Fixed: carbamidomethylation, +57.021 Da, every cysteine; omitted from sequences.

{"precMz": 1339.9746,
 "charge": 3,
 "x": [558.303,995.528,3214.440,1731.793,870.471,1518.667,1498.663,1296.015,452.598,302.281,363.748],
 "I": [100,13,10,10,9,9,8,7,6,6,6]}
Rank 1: LGLDETQILTAAQMADRLDYDSVWAMDHSNVPQWK
Probability correct: 60%
Other candidates: n/a
Neutral mass: 4016.902 Da
Annotation: 558.303 y4, 1498.663 y12, 870.471 b8

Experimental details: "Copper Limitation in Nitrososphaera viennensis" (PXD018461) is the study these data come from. This sample is of Nitrososphaera viennensis EN76 origin. Sample conditions: strain: EN76; material: cells; treatment: copper limitation (TETA chelator); time: 13 days; extract: TRIzol protein extract. For digestion, trypsin was used. Instrument used: Q Exactive Plus. Note that fragments of known charge are reported as if singly charged.